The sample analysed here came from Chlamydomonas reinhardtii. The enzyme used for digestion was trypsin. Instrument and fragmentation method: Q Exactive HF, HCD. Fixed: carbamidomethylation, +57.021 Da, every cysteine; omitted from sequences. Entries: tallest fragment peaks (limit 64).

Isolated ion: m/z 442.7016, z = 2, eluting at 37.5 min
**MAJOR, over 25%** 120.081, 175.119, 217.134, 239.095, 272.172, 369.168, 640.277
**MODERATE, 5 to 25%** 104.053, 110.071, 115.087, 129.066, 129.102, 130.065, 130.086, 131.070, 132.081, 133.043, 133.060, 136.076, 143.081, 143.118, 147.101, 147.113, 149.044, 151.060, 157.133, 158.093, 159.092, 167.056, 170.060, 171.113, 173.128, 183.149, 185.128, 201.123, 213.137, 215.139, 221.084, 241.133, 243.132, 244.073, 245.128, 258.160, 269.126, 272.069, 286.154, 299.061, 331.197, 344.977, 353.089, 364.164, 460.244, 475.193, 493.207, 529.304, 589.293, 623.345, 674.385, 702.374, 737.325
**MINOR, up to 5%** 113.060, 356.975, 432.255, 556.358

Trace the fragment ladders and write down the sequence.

The precursor, m/z 442.7016 with charge state 2+, has neutral mass 883.389 Da.

y series, C-terminal end first, starting from the mass of water plus a proton (19.018):
y1 147.113: +128.095 = K
y3 364.164: +217.051 = possibly C(+57.02) + G
y4 493.207: +129.043 = E
y5 640.277: +147.070 = F
y6 737.325: +97.048 = P
Going from the last y ion to the whole peptide (MH+): 147.07 = F

From these steps alone: FPFE<gap 217.051>K.

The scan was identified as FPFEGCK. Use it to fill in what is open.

217.051 = GC[Carbamidomethyl] (calculated 217.052)
Peptide mass: 883.390 Da (calculated).

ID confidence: 99%
Explained peaks:
120.08: Imm-F
129.10: y1-H2O
130.09: y1-NH3
133.04: Imm-C(cam)
147.11: y1
217.13: a2
245.13: b2
364.16: y3
369.17: y6²⁺
475.19: y4-H2O
493.21: y4
640.28: y5
737.33: y6